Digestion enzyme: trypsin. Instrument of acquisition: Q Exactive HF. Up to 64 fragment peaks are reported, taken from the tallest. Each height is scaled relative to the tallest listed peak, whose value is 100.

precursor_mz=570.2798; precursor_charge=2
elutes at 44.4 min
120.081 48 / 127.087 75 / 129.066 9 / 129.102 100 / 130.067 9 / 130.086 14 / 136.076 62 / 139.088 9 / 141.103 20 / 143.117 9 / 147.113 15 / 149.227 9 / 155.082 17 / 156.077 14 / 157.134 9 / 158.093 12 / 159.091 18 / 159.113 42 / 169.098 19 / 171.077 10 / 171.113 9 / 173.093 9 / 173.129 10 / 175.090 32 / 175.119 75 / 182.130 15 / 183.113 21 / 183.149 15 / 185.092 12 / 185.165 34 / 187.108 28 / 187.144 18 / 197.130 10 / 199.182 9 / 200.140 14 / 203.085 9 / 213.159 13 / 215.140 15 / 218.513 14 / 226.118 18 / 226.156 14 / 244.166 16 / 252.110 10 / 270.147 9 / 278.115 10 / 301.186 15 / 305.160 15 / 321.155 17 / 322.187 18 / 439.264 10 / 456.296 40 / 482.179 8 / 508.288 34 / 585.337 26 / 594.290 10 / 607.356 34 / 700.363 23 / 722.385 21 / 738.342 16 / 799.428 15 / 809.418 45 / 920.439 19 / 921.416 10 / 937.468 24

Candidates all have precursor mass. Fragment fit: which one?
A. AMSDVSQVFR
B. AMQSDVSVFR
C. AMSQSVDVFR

Answer: B
Matching the b and y ions to the spectrum gives 4 for A, 8 for B and 5 for C.

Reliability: 0.99
Peaks accounted for: [(120.081, "immonium F"), (158.093, "y1-NH3"), (175.090, "a2"), (175.119, "y1"), (203.085, "b2"), (305.160, "y2-NH3"), (322.187, "y2"), (508.288, "y4"), (607.356, "y5"), (722.385, "y6"), (809.418, "y7"), (920.439, "y8-NH3"), (937.468, "y8")]